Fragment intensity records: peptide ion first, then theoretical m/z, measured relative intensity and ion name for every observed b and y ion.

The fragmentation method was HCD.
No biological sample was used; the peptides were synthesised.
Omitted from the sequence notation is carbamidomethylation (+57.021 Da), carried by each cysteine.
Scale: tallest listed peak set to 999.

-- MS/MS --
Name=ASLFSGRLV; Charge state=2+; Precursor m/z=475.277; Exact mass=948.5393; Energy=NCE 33
#mz, Abundance, Annotation
159.076, 90, b2
231.170, 20, y2
272.160, 30, b3
339.700, 20, y6 2+
444.293, 140, y4
531.325, 799, y5
678.393, 999, y6
791.477, 180, y7
878.509, 50, y8

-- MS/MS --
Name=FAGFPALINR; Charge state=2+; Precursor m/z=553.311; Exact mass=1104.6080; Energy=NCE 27
#mz, Abundance, Annotation
219.113, 210, b2
276.134, 340, b3
289.162, 20, y2
342.214, 190, y6 2+
402.246, 30, y3
415.748, 30, y7 2+
423.203, 70, b4
515.330, 30, y4
586.367, 40, y5
683.420, 999, y6
830.488, 20, y7
887.510, 220, y8
958.547, 40, y9

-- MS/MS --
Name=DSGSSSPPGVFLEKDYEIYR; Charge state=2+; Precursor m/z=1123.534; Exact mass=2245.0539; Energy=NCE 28
#mz, Abundance, Annotation
175.119, 31, y1
338.182, 15, y2
347.120, 31, b4
451.266, 31, y3
521.184, 31, b6
743.372, 77, y5
814.920, 46, y13 2+
858.399, 31, y6
863.446, 999, y14 2+
871.379, 31, b10
906.962, 108, y15 2+
950.478, 46, y16 2+
986.494, 46, y7
993.994, 15, y17 2+
1022.505, 31, y18 2+
1066.021, 108, y19 2+
1115.537, 61, y8
1228.621, 31, y9
1375.689, 61, y10

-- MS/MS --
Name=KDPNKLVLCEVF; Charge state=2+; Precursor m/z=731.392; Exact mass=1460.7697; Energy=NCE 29
#mz, Abundance, Annotation
166.086, 310, y1
244.129, 649, b2
265.155, 340, y2
394.197, 50, y3
454.782, 30, b8 2+
455.225, 120, b4
534.797, 120, b9 2+
554.228, 140, y4
583.320, 170, b5
599.318, 959, b10 2+
609.831, 90, y10 2+
648.853, 999, b11 2+
696.404, 190, b6
795.472, 470, b7
908.556, 360, b8
1068.587, 150, b9
1197.630, 260, b10
1218.655, 310, y10

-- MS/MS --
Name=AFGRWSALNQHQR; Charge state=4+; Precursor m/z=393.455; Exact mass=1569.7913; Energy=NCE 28
#mz, Abundance, Annotation
175.119, 90, y1
219.113, 50, b2
220.622, 90, y3 2+
276.134, 70, b3
284.651, 20, y4 2+
303.178, 210, y2
341.673, 100, y5 2+
353.177, 20, b6 2+
398.215, 80, y6 2+
432.235, 10, b4
433.733, 40, y7 2+
440.236, 390, y3
451.569, 999, y11 3+
477.249, 30, y8 2+
500.592, 559, y12 3+
568.295, 170, y4
570.289, 20, y9 2+
676.850, 20, y11 2+
682.338, 230, y5
705.347, 150, b6
795.422, 30, y6

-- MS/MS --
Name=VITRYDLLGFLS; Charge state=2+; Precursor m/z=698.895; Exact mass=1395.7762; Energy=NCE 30
#mz, Abundance, Annotation
106.050, 10, y1
213.160, 40, b2
219.134, 350, y2
366.202, 10, y3
423.224, 20, y4
431.245, 30, b7 2+
470.309, 40, b4
487.787, 20, b8 2+
516.298, 80, b9 2+
589.832, 30, b10 2+
633.372, 20, b5
748.399, 120, b6
861.483, 220, b7
974.567, 300, b8
1031.588, 999, b9
1178.657, 989, b10
1184.631, 60, y10